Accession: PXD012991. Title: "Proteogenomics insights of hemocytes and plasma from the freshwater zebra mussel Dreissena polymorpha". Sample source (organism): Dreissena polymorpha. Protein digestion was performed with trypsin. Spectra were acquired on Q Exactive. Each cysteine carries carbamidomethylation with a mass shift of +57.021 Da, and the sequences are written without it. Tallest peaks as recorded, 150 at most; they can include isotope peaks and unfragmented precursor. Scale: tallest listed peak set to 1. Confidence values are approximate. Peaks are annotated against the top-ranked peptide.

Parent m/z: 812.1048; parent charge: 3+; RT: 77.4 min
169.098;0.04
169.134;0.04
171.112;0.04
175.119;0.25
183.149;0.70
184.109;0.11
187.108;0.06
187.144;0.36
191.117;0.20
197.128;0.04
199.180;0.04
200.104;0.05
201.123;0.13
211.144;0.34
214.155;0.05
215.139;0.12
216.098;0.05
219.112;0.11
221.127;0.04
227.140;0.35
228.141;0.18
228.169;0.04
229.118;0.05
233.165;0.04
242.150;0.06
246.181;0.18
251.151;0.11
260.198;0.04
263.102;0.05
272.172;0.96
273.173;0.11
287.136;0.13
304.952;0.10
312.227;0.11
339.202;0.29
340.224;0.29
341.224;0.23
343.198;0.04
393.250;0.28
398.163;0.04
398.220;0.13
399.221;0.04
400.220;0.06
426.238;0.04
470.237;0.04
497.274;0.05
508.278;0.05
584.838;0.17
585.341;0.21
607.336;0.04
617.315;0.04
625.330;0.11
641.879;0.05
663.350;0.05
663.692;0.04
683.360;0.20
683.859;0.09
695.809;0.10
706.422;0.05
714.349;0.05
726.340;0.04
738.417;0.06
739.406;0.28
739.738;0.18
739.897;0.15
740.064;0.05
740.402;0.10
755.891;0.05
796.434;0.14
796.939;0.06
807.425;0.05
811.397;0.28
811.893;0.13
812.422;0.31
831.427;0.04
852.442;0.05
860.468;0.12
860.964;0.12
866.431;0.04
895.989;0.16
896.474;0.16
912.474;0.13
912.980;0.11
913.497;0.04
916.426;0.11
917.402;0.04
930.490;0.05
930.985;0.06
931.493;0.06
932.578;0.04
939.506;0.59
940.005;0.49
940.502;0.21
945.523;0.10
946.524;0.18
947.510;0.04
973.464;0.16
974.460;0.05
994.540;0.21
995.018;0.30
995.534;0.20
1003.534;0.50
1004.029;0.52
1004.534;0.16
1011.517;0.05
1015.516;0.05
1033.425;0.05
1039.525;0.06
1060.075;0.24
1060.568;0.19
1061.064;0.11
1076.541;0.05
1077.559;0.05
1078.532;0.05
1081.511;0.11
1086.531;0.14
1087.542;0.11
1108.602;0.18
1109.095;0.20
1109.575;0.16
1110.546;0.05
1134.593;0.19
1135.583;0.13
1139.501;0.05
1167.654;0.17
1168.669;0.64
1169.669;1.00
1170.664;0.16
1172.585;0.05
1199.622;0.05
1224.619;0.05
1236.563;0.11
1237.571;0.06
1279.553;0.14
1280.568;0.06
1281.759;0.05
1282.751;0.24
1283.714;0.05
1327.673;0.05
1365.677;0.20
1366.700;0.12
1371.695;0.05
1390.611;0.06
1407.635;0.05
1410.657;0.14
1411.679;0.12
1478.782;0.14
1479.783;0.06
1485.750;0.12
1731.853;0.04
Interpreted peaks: [(246.18, "y2 +VK"), (393.25, "y3 +F"), (197.13, "y3^2"), (508.28, "y4 +D"), (607.34, "y5 +V"), (706.42, "y6 +V"), (683.36, "y12^2"), (1478.78, "y13 +I"), (739.90, "y13^2"), (796.43, "y14^2 +I"), (860.47, "y15^2 +Q"), (895.99, "y16^2 +A"), (939.51, "y17^2 +S"), (1003.53, "y18^2 +Q"), (1060.08, "y19^2 +L"), (1108.60, "y20^2 +P"), (739.41, "y20^3"), (219.11, "b2 +FA"), (807.43, "b15^2"), (228.17, "y2-H2O"), (930.49, "y17-H2O^2"), (930.99, "y17-NH3^2"), (994.54, "y18-H2O^2"), (995.02, "y18-NH3^2"), (191.12, "a2"), (287.14, "QSA internal"), (339.20, "PLQ internal"), (400.22, "LQSA internal"), (426.24, "PLQS internal"), (497.27, "PLQSA internal"), (625.33, "PLQSAQ internal"), (683.86, "y12^2+i"), (739.74, "y20^3+i"), (740.40, "y13^2+i"), (796.94, "y14^2+i"), (860.96, "y15^2+i"), (931.49, "y17-NH3^2+i"), (940.01, "y17^2+i"), (940.50, "y17^2+2i"), (1004.03, "y18^2+i"), (1004.53, "y18^2+2i"), (1060.57, "y19^2+i"), (1061.06, "y19^2+2i"), (1109.10, "y20^2+i"), (1479.78, "y13+i")]
Assignment: FAPLQSAQIIGTTREDVVDFVK
How sure: 99%
PTMs: none; Elemental formula: C110H176N28O34; Explained intensity: 36%; Bond coverage: 15 of 21; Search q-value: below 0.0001; Protein: Pyridoxal-dependent decarboxylase domain-containing protein 1 (DPMN_026823, A0A9D4LU58); Location: 581-602; Precursor neutral mass: 2433.293 Da